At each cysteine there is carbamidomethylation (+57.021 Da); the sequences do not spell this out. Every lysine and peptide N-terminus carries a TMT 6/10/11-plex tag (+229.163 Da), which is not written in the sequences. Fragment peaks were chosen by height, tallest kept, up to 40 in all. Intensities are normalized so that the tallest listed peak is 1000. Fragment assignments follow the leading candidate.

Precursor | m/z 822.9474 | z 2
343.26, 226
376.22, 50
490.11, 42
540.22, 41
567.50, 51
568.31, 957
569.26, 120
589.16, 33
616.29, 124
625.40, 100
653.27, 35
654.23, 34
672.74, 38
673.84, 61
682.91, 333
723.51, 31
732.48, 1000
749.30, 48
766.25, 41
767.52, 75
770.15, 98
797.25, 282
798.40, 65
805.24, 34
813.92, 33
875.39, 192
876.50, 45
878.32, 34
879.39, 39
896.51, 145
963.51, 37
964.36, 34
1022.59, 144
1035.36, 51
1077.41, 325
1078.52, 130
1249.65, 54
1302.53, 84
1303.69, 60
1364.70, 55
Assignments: 770.15 is y6, 1077.41 is y9, 1302.53 is y11, 343.26 is b1, 568.31 is b3, 875.39 is b6, 1035.36 is b7, 1249.65 is b9, 1364.70 is b10, 540.22 is a3, 813.92 is parent-18(2+), 569.26 is b3 13C, 876.50 is b6 13C, 1078.52 is y9 13C, 1303.69 is y11 13C
Proposed peptide: LPQPPICTIDVY
Probability correct: 99%
PTMs: only the fixed ones | Error: +0.4 ppm | Share of listed intensity explained: 46% | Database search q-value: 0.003 | Precursor neutral mass: 1643.880 Da | Order not fixed by the main ion series: P2-Q3, P4-I6, T8-I9, V11-Y12

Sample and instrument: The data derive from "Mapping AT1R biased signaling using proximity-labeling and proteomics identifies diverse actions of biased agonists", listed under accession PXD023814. The sample was prepared from Homo sapiens. Sample details: material: cells (streptavidin-enriched proximity-labeled proteins); genotype: doxycycline-inducible AT1R-APEX overexpression; extract: biotin-streptavidin enrichment; method: TMT multiplexed labeling, Orbitrap. Digestion enzyme: trypsin. Spectra were acquired by CID fragmentation. Fragment masses are of low resolution, good to about 0.5 m/z.